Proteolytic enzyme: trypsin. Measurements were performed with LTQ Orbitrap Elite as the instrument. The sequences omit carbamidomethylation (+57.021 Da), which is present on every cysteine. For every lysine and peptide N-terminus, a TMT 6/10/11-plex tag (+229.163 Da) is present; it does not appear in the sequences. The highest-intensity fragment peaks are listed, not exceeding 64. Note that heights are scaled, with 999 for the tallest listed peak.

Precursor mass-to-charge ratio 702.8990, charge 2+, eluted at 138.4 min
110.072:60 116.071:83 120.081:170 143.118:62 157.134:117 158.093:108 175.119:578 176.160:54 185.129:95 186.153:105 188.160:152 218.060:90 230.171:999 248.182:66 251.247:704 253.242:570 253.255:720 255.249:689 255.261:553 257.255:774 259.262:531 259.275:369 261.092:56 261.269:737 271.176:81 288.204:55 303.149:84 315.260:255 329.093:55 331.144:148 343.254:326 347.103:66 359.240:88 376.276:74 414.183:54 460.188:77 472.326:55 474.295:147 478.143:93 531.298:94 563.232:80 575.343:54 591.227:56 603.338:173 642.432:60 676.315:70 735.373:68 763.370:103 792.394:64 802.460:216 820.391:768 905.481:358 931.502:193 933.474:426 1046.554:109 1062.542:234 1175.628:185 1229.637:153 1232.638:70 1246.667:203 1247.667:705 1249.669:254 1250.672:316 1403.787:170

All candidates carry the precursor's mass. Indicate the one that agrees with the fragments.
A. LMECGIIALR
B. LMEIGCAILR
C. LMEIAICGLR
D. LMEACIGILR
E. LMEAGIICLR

Select A (LMECGIIALR). Matched b and y ion counts: 15 for A, 10 for B, 8 for C, 8 for D and 8 for E.

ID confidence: 0.99
Peak labels: y1-NH3 at 158.093, y1 at 175.119, intact tag at 230.171, y2-NH3 at 271.176, y2 at 288.204, a1 at 315.260, int. ECG-H2O at 329.093, int. CGI at 331.144, b1 at 343.254, int. ECG at 347.103, y3 at 359.240, int. ECGI at 460.188, y4 at 472.326, b2 at 474.295, int. MECG at 478.143, a3 at 575.343, b3 at 603.338, y6 at 642.432, a4 at 735.373, b4 at 763.370, a5 at 792.394, y7 at 802.460, b5 at 820.391, a6 at 905.481, y8 at 931.502, b6 at 933.474, b7 at 1046.554, y9 at 1062.542